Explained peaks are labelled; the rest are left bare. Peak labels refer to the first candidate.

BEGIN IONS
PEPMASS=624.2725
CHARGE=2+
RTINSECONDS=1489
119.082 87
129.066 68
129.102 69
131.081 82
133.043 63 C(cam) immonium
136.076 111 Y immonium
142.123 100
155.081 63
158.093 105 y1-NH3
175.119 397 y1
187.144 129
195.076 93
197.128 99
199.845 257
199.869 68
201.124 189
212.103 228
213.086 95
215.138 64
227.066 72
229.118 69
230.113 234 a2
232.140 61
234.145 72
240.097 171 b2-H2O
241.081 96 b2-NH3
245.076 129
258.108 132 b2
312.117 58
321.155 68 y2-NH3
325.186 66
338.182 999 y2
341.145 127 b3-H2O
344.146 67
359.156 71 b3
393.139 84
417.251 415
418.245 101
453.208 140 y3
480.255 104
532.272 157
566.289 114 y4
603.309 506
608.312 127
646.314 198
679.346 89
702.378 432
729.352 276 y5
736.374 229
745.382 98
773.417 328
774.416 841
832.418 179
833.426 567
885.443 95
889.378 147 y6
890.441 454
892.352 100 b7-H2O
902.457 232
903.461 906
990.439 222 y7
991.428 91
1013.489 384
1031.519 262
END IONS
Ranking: {"QETC(+57.02)YLDYR": "firm, 99%"}
PTMs: carbamidomethylation on C4; Theoretical neutral mass: 1246.5288 Da; Error: +1.3 ppm; Intensity explained: 28%; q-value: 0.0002; Species: Apis mellifera; Precursor neutral mass: 1246.530 Da; Order taken from the database: Q1-E2
Probably mixed in: LTQEAVADLER (2+), giving 215.138 b2 | 532.272 y4 | 603.309 y5 | 702.378 y6 | 773.417 y7 | 902.457 y8

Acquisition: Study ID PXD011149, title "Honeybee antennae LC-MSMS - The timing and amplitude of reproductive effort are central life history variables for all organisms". Sample from Apis mellifera. The digest was prepared with trypsin. Instrument = Q Exactive.